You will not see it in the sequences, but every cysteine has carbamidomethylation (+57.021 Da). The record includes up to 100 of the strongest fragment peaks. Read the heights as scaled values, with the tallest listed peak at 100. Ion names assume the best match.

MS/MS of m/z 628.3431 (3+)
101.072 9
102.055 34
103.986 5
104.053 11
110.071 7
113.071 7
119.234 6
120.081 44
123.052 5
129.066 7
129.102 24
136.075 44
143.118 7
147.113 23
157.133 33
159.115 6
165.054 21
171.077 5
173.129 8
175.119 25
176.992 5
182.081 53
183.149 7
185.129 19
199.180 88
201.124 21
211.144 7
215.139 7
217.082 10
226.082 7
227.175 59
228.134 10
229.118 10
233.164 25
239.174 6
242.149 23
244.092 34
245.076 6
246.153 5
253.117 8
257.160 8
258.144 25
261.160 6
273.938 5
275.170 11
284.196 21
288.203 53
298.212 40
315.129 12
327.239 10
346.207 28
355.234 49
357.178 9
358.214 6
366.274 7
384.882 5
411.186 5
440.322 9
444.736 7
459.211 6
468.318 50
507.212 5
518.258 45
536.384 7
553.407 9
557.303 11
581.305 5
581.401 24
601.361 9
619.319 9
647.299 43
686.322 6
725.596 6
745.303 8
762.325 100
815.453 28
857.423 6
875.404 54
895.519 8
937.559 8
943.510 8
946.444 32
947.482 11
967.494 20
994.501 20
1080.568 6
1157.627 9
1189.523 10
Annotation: 147.113 y1 +K | 275.170 y2 +Q | 346.207 y3 +A | 518.258 y5 +GD | 647.299 y6 +E | 762.325 y7 +D | 875.404 y8 +L | 946.444 y9 +A | 1189.523 y11 +NE | 227.175 b2 +IL | 298.212 b3 +A | 468.318 b5 +IG | 581.401 b6 +L | 937.559 b9 +INE | 129.102 y1-H2O | 257.160 y2-H2O | 258.144 y2-NH3 | 745.303 y7-NH3 | 199.180 a2 | 440.322 a5 | 553.407 a6 | 242.149 internal-AIG | 244.092 internal-GDA | 284.196 internal-IGL | 315.129 internal-NEA | 355.234 internal-LAIG | 357.178 internal-INE | 101.072 immonium Q | 102.055 immonium E
Best candidate: ILAIGLINEALDEGDAQK
Posterior probability: 99%
Modifications: none; Formula: C82H139N21O29; Theoretical neutral mass: 1882.0048 Da; Intensity explained: 55%; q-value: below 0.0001; Protein: Ras GTPase-activating-like protein IQGAP1 (IQGAP1, P46940); Position in protein: 539-556; Taxon: Homo sapiens; Precursor neutral mass: 1882.007 Da; Residues the ladder does not order: I4-G5, N8-E9, G14-D15

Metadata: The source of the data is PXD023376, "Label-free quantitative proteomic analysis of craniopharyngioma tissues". The sample analysed here came from Homo sapiens. Sample details: material: tumor tissue; clinical group: papillary craniopharyngioma. Proteolytic enzyme: trypsin. Acquisition details: instrument Q Exactive Plus, fragmentation HCD.